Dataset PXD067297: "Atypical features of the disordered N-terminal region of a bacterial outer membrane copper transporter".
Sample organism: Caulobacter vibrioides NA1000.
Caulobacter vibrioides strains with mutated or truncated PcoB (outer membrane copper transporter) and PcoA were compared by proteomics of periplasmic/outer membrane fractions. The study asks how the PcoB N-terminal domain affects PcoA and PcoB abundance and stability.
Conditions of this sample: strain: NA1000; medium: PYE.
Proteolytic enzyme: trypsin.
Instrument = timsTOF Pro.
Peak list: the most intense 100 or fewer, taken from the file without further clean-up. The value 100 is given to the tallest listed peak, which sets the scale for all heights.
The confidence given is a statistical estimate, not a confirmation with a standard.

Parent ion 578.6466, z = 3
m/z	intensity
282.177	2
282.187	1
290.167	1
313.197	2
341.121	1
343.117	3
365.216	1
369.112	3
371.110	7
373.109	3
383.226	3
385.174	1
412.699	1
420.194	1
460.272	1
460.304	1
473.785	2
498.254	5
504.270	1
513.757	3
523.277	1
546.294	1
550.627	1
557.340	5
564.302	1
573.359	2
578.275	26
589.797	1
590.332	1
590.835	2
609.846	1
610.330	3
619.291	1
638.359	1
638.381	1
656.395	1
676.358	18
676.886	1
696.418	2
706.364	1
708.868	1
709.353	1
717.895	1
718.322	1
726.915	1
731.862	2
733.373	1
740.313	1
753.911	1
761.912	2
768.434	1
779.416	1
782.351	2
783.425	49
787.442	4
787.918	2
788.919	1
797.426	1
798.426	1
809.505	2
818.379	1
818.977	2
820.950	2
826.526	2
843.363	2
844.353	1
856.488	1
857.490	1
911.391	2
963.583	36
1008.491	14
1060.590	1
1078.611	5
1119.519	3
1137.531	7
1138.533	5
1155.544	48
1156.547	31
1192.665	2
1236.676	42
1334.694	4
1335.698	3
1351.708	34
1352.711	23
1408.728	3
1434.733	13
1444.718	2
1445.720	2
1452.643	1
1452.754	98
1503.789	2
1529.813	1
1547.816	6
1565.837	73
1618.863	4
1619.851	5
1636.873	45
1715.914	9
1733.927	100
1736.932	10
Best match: PAITDGTDHIRPATLR
Match confidence: 0.99
PTMs: none
Protein: TonB-dependent outer membrane receptor (CCNA_01738, A0A0H3C848)
Peaks accounted for:
| m/z | ion |
|---|---|
| 1733.927 | prec |
| 1452.754 | y13 |
| 1565.837 | y14 |
| 783.425 | y14++ |
| 1636.873 | y15 |
| 1236.676 | y11 |
| 963.583 | y8 |
| 1351.708 | y12 |
| 1352.711 | y12 isotope |
| 676.358 | y12++ |
| 1434.733 | y13-H2O |
| 1547.816 | y14-H2O |
| 1619.851 | y15-NH3 |
| 557.340 | y5 |
| 498.254 | b5 |
| 1078.611 | y9 |
| 1618.863 | y15-H2O |
| 383.226 | b4 |
| 610.330 | y11-NH3++ |
| 696.418 | y6-NH3 |
| 282.177 | b3 |
| 809.505 | y7-NH3 |
| 826.526 | y7 |
| 473.785 | y8-NH3++ |
| 590.332 | y10++ |
| 365.216 | b4-H2O |
| 546.294 | y15+++ |
| 1060.590 | y9-H2O |